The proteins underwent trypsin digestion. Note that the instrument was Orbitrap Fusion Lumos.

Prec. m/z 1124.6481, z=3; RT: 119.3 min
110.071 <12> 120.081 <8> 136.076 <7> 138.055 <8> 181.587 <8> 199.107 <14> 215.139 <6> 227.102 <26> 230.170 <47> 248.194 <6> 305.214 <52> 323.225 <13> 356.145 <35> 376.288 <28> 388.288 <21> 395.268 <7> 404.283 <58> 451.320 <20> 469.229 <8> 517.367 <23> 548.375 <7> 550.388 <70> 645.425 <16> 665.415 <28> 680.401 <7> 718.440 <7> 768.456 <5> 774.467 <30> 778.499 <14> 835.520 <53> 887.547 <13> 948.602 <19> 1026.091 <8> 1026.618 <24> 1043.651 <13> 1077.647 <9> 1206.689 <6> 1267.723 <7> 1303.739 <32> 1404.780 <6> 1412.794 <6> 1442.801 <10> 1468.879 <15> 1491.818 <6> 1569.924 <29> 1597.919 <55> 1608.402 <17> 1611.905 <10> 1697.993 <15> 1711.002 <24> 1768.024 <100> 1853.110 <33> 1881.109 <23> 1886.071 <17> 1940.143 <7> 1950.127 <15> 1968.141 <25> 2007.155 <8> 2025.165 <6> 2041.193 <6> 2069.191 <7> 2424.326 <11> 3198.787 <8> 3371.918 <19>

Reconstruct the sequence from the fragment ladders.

The neutral mass of the precursor (m/z 1124.6481, 3+) is 3370.922 Da.

Beginning at water plus a proton (19.018), read the y ions from the C-terminus:
y2 550.388: +531.370 = a gap that may be K(+304.21) + V (this step gives no order)
y3 665.415: +115.027 = D
y4 778.499: +113.084 = L/I
y5 835.520: +57.021 = G
y6 948.602: +113.082 = L/I
y7 1077.647: +129.045 = E
y8 1206.689: +129.042 = E
y9 1303.739: +97.050 = P
y10 1404.780: +101.041 = T
y11 1491.818: +87.038 = S
End of the y ladder to MH+: 1880.11 = a gap, left open

The b ladder begins at 1.007 (a proton) and is read from the N-terminus:
b1 404.283: +403.276 = V with the terminal +304.21
b2 517.367: +113.084 = L/I
b3 645.425: +128.058 = Q
b4 774.467: +129.042 = E
b5 887.547: +113.080 = L/I
b6 1043.651: +156.104 = R
b(n) 1468.879: +425.228 = a gap, left open
b(n) 1597.919: +129.040 = E
b(n) 1711.002: +113.083 = L/I
b(n) 1768.024: +57.022 = G
b(n) 1881.109: +113.085 = L/I
b(n) 1968.141: +87.032 = S
b(n) 2069.191: +101.050 = T
b(n) 2424.326: +355.135 = a gap, left open

These steps get as far as [+304.2071]-VLQELR<gap 425.228>ELGLSTPEELGLD<gap 531.370>, leaving the gaps open. Read L as L or I.

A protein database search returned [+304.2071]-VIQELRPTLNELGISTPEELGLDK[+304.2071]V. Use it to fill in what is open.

425.228: PTLN, 425.227 by calculation
531.370: K[+304.2071]V, 531.371 by calculation
Whole peptide: calculated 3370.921 Da, measured 3370.922.

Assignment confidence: 99%
Ions assigned: 550.388 [y2] | 665.415 [y3] | 778.499 [y4] | 835.520 [y5] | 948.602 [y6] | 1077.647 [y7] | 1206.689 [y8] | 1303.739 [y9] | 1404.780 [y10] | 1491.818 [y11] | 404.283 [b1] | 517.367 [b2] | 645.425 [b3] | 774.467 [b4] | 887.547 [b5] | 1043.651 [b6] | 1468.879 [b10] | 1597.919 [b11] | 1711.002 [b12] | 1768.024 [b13] | 1881.109 [b14] | 1968.141 [b15] | 2069.191 [b16] | 2424.326 [b19] | 1026.618 [b6-NH3] | 1950.127 [b15-H2O] | 1026.091 [b16-H2O++] | 376.288 [a1] | 1569.924 [a11] | 1853.110 [a14] | 1940.143 [a15] | 2041.193 [a16] | 3371.918 [precursor] | 199.107 [internal-PT] | 215.139 [internal-TL] | 227.102 [internal-PE] | 356.145 [internal-PEE] | 469.229 [internal-PEEL] | 718.440 [internal-GLDK[+304.2071]] | 305.214 [intact tag]